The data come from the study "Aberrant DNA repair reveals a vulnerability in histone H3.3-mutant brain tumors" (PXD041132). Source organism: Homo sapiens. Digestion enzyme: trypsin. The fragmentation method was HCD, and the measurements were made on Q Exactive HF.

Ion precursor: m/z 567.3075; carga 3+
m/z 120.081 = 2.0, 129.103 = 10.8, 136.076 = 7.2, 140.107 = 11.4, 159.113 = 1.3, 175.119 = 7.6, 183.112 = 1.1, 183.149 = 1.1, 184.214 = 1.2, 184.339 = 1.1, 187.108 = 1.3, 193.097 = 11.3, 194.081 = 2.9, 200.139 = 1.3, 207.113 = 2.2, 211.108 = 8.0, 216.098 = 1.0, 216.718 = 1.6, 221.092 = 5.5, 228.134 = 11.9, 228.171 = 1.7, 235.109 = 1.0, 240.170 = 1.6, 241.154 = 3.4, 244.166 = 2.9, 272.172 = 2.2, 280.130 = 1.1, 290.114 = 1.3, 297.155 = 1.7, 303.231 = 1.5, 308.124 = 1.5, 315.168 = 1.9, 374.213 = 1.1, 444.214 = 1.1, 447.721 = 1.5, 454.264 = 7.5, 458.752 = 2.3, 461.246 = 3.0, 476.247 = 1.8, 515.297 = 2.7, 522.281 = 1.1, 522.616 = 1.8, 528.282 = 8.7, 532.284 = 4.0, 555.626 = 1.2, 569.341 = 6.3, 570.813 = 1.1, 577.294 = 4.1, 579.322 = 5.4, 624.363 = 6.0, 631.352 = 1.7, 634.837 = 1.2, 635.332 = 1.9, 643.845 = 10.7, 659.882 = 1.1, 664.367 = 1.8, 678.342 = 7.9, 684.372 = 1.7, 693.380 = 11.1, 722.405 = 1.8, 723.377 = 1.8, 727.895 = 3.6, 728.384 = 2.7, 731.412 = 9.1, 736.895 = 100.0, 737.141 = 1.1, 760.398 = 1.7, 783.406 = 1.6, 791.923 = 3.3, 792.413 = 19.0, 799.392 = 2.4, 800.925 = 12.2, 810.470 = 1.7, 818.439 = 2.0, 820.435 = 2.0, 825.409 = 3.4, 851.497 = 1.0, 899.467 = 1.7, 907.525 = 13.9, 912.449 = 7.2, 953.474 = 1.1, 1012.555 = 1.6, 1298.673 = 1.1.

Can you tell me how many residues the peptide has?
16 residues long.

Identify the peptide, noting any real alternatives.
VQSVEQIREVASGAAR
How sure: confident

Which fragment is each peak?
159.113: SV-28 internal; 175.119: y1; 187.108: SV internal; 200.139: a2; 211.108: b2-17; 216.098: QS internal; 228.134: b2; 297.155: b3-18; 315.168: b3; 374.213: y4; 458.752: y9^2+; 461.246: y5; 515.297: y10^2+; 532.284: y6; 570.813: y11-17^2+; 579.322: y11^2+; 631.352: y7; 634.837: y12-18^2+; 635.332: y12-17^2+; 643.845: y12^2+; 684.372: y13-18^2+; 693.380: y13^2+; 728.384: y14-17^2+; 736.895: y14^2+; 760.398: y8; 791.923: y15-18^2+; 792.413: y15-17^2+; 800.925: y15^2+; 899.467: y9-17; 1012.555: y10-17

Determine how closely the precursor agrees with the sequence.
The theoretical value, m/z 567.3077, yields a relative error of -0.4 ppm.

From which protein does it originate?
C-terminal-binding protein 1 (CTBP1, Q13363), residues 156 to 171; the same sequence is also encoded elsewhere (other genes: 1).